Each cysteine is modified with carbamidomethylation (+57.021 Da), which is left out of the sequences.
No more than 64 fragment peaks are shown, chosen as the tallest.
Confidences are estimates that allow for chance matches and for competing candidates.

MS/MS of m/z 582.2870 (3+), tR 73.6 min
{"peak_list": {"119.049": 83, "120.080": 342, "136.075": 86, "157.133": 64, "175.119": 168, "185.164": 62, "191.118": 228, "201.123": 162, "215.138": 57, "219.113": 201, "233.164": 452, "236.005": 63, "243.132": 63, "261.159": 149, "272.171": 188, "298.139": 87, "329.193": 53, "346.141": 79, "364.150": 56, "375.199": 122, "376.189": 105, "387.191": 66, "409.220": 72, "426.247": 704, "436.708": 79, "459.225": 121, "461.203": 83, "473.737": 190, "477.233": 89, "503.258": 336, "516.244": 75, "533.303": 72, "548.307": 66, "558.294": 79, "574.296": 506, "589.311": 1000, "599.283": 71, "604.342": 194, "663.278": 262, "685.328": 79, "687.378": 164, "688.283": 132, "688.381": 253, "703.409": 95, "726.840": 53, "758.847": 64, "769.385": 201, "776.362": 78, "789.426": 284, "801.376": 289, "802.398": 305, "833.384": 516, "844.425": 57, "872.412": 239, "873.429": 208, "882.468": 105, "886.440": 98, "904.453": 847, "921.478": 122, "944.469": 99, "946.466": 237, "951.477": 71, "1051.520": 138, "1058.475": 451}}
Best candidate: DATRDELAADLAQAER
Certainty: 99%
Modifications: none
Backbone bonds with an ion: 9 of 15
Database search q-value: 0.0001
Neutral mass: 1743.839 Da
Labelled peaks: y1 175.12 | y3 375.20 | y4 503.26 | y5 574.30 | y6 687.38 | y7 802.40 | y8 873.43 | y9 944.47 | b6 688.28 | b7 801.38 | b8 872.41 | b8++ 436.71 | b10 1058.48
Likely also present: LFDTVYPPGR/2 at m/z 582.81, with b2 261.16 | y3 329.19 | b3 376.19 | y4 426.25 | b4 477.23 | y5 589.31 | y6 688.38 | y7 789.43 | y8 904.45 | y9 1051.52

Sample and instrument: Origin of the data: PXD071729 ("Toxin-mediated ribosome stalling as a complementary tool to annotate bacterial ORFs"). The sample was taken from Mycobacterium tuberculosis H37Rv. For digestion, trypsin was used. MS used: Orbitrap Eclipse.